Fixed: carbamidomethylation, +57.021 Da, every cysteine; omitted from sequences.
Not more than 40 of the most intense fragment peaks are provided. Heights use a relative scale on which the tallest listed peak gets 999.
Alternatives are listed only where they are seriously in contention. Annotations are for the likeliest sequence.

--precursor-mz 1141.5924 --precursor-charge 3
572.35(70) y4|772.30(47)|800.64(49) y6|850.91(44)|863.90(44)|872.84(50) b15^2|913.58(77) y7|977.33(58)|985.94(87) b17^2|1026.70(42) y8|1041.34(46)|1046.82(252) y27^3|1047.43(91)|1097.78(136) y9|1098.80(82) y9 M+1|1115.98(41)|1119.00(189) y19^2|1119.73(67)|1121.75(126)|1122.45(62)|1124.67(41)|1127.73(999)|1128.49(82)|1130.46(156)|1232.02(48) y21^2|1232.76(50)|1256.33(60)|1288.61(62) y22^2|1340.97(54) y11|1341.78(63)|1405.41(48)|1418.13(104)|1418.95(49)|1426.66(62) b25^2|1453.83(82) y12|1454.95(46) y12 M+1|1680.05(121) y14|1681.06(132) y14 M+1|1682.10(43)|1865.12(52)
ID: (carb)-LEGTFTRLPERSELAPEINEALIVEFYSR (0.35); anything else (0.65)
Observed mass: 3421.755 Da

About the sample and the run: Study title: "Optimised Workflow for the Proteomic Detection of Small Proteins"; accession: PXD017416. Taxonomy: Bacillus subtilis subsp. subtilis str. 168. The sample: strain: 168 trp+; material: cells; extract: Lys-C digest; method: LTQ Orbitrap Elite, CID. Frag. method: CID. Fragment tolerance: 0.5 m/z.